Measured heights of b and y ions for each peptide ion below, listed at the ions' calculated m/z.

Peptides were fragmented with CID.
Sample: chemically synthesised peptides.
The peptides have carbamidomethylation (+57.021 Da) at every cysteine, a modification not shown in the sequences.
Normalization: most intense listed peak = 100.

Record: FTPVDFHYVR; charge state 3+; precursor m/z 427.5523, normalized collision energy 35
175.12 1 y1
219.13 1 y3++
249.12 14 b2
274.19 1 y2
287.66 1 y4++
346.18 1 b3
361.19 8 y5++
418.71 2 y6++
437.25 1 y3
445.24 1 b4
468.24 1 y7++
504.23 1 b8++
516.77 100 y8++
553.77 1 b9++
560.27 1 b5
567.29 2 y9++
574.31 1 y4
707.34 1 b6
721.38 1 y5
836.40 1 y6
935.47 1 y7
1007.46 1 b8

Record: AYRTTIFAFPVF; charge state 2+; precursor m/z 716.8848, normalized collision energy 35
235.11 1 b2
265.15 1 y2
362.21 52 y3
391.21 2 b3
427.23 1 b7++
462.75 1 b8++
492.26 1 b4
509.28 23 y4
536.28 7 b9++
580.31 4 y5
584.81 13 b10++
593.30 1 b5
599.83 1 y10++
634.35 46 b11++
681.37 1 y11++
706.39 12 b6
727.38 3 y6
840.47 1 y7
853.46 10 b7
924.49 27 b8
941.51 1 y8
1042.56 1 y9
1071.56 100 b9
1168.61 1 b10
1198.66 1 y10
1267.68 2 b11

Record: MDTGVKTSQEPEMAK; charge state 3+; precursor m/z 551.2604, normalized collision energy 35
175.10 1 y3++
218.15 1 y2
247.07 16 b2
288.15 6 y5++
348.12 3 b3
349.19 3 y3
367.18 1 b7++
405.14 2 b4
416.70 2 y7++
460.21 2 y8++
474.73 3 b9++
478.23 3 y4
504.21 7 b5
510.74 4 y9++
574.78 8 y10++
575.29 33 y5
587.77 2 b11++
624.32 10 y11++
632.31 2 b6
652.83 33 y12++
703.35 100 y13++
704.33 37 y6
717.82 2 b13++
733.35 3 b7
753.33 13 b14++
760.87 57 y14++
820.39 1 b8
832.39 5 y7
919.42 1 y8
948.45 1 b9
1020.47 1 y9
1077.49 1 b10
1148.56 1 y10
1174.54 1 b11
1303.58 1 b12

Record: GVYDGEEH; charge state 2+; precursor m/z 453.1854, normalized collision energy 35
156.08 28 y1
157.10 21 b2
236.10 1 y4++
285.12 2 y2
293.61 1 y5++
320.16 10 b3
375.14 73 y6++
414.16 3 y3
435.19 46 b4
471.18 18 y4
492.21 2 b5
586.21 27 y5
621.25 3 b6
749.27 100 y6
750.29 38 b7
848.34 1 y7

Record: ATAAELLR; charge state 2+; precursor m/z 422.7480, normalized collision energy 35
173.09 30 b2
175.12 8 y1
244.13 5 b3
288.20 15 y2
315.17 16 b4
336.71 14 y6++
387.23 9 y7++
401.29 19 y3
444.21 9 b5
530.33 35 y4
557.29 7 b6
601.37 35 y5
670.38 8 b7
672.40 100 y6
773.45 1 y7

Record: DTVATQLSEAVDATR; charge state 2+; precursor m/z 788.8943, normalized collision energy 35
276.17 8 y2
316.15 5 b3
347.20 8 y3
381.19 3 y7++
387.19 9 b4
462.23 57 y4
481.25 2 y9++
488.24 30 b5
545.28 6 y10++
561.30 25 y5
616.29 9 b6
631.32 7 y12++
632.34 33 y6
680.86 8 y13++
729.38 47 b7
731.38 8 y14++
761.38 46 y7
816.41 10 b8
848.41 61 y8
945.45 13 b9
961.49 30 y9
1016.49 11 b10
1089.55 100 y10
1115.56 30 b11
1190.60 16 y11
1230.58 10 b12
1261.64 10 y12
1301.62 11 b13
1402.67 9 b14

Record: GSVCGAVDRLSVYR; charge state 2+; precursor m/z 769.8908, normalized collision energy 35
244.13 5 b3
338.18 9 y2
404.16 5 b4
437.25 7 y3
454.75 5 y7++
461.18 2 b5
504.29 7 y8++
508.25 8 b10++
524.28 16 y4
532.22 12 b6
568.31 24 y10++
601.30 6 b12++
631.29 8 b7
637.37 38 y5
648.33 19 y11++
697.86 16 y12++
741.38 100 y13++
746.31 33 b8
793.47 44 y6
902.41 10 b9
908.49 4 y7
1007.56 7 y8
1015.50 8 b10
1078.60 2 y9
1102.53 4 b11
1135.62 3 y10
1201.60 16 b12
1295.65 7 y11
1364.66 23 b13
1394.72 1 y12

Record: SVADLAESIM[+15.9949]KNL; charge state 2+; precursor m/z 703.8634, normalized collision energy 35
246.14 3 y2
258.14 1 b3
361.20 1 y6++
373.17 2 b4
374.24 7 y3
461.24 1 y8++
486.26 6 b5
521.28 6 y4
557.29 10 b6
575.29 1 y10++
581.29 18 b11++
610.81 4 y11++
634.36 3 y5
660.35 5 y12++
686.34 100 b7
721.39 8 y6
773.37 7 b8
850.43 8 y7
886.45 6 b9
921.47 6 y8
1033.49 17 b10
1034.56 9 y9
1149.58 2 y10
1161.58 15 b11
1220.62 2 y11
1275.62 3 b12

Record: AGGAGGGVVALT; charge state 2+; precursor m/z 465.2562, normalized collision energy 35
186.09 2 b3
233.15 10 y2
257.12 7 b4
304.19 17 y3
314.15 5 b5
371.17 7 b6
403.26 20 y4
428.19 2 b7
502.32 1 y5
527.26 26 b8
559.34 6 y6
616.37 8 y7
626.33 63 b9
673.39 12 y8
697.36 37 b10
744.43 1 y9
801.45 1 y10
810.45 100 b11
858.47 1 y11

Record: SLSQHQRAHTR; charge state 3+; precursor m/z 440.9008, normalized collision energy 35
175.12 2 y1
201.12 7 b2
207.12 1 y3++
276.17 1 y2
277.14 1 b5++
288.16 2 b3
320.69 5 y5++
384.71 10 y6++
413.23 2 y3
419.22 7 b7++
453.24 16 y7++
454.74 1 b8++
484.26 3 y4
517.27 8 y8++
523.27 3 b9++
553.27 7 b5
560.79 100 y9++
573.79 4 b10++
617.33 1 y10++
640.36 1 y5
681.33 1 b6
768.42 1 y6

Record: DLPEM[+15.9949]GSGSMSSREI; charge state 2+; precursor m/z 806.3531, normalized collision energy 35
229.12 1 b2
261.14 1 y2
326.17 1 b3
405.19 1 y7++
417.25 15 y3
433.71 1 y8++
455.21 1 b4
477.22 1 y9++
504.28 2 y4
505.73 1 y10++
579.25 1 y11++
591.31 4 y5
602.25 1 b5
643.77 1 y12++
659.27 4 b6
676.28 24 b13++
692.30 100 y13++
722.35 7 y6
740.81 50 b14++
746.30 3 b7
748.84 5 y14++
803.32 1 b8
809.38 1 y7
866.40 4 y8
890.36 1 b9
953.44 1 y9
1010.46 5 y10
1021.40 2 b10
1108.43 1 b11
1157.49 2 y11
1195.46 18 b12
1286.54 1 y12
1351.56 30 b13
1383.59 2 y13
1480.60 1 b14

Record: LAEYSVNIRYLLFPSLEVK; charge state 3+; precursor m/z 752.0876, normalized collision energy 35
246.18 2 y2
288.17 3 y5++
314.17 8 b3
336.70 4 y6++
375.22 3 y3
410.23 8 y7++
466.78 3 y8++
477.23 8 b4
488.31 3 y4
523.32 6 y9++
523.79 6 b9++
564.27 5 b5
575.34 6 y5
605.32 25 b10++
661.86 40 b11++
663.33 10 b6
672.39 71 y6
682.90 10 y11++
718.40 59 b12++
777.38 5 b7
791.94 12 b13++
796.46 21 y13++
819.46 58 y7
840.46 7 b14++
846.00 16 y14++
889.51 50 y15++
890.46 14 b8
932.55 41 y8
940.52 5 b16++
1035.57 100 y17++
1045.63 11 y9
1046.56 10 b9
1054.57 18 b18++
1071.09 11 y18++
1208.69 8 y10
1209.63 8 b10
1322.71 4 b11
1364.79 1 y11
1435.79 2 b12
1477.88 1 y12
1582.86 2 b13